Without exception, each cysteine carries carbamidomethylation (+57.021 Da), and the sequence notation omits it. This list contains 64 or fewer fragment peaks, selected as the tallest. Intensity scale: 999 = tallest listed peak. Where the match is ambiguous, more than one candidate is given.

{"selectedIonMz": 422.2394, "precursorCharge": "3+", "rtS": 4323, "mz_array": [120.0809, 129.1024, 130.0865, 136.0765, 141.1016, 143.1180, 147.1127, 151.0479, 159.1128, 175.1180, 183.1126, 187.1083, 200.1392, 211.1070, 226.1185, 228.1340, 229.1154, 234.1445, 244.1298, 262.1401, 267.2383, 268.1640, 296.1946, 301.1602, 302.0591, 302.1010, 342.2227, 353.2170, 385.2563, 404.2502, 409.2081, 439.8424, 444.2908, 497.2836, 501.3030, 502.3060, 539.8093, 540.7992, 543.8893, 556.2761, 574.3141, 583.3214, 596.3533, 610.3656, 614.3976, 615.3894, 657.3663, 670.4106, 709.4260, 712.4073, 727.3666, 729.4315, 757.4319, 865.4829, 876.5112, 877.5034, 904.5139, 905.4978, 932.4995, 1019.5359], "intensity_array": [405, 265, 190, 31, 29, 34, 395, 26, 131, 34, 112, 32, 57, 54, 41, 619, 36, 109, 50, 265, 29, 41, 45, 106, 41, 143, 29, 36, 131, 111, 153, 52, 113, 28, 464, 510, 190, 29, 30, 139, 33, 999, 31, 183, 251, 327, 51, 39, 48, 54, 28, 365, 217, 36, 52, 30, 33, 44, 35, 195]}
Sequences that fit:
#1 VSGRPVLFFDK | 0.99
Elemental formula: C60H93N15O15
Calculated monoisotopic mass: 1263.6976 Da
Mass error: -0.9 ppm
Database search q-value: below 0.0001
From protein: Uncharacterized protein (BSQ49_12475, A0A3S6QXV3)
Precursor neutral mass: 1263.696 Da
Peak labels: 147.1127 (y1) | 262.1401 (y2) | 409.2081 (y3) | 556.2761 (y4) | 865.4829 (y7) | 539.8093 (y9++) | 583.3214 (y10++) | 187.1083 (b2) | 244.1298 (b3) | 497.2836 (b5) | 596.3533 (b6) | 129.1024 (y1-H2O) | 130.0865 (y1-NH3) | 574.3141 (y10-H2O++) | 226.1185 (b3-H2O) | 159.1128 (a2) | 301.1602 (SGR internal) | 120.0809 (imm(F))

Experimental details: Experimental condition: organism: Liquorilactobacillus hordei; strain: TMW 1.1822; material: whole culture cells; treatment: none (single culture); time: 10 hour; medium: water kefir medium. Proteolysis was carried out with trypsin. Tandem mass spectra were obtained on Q Exactive HF by means of HCD fragmentation.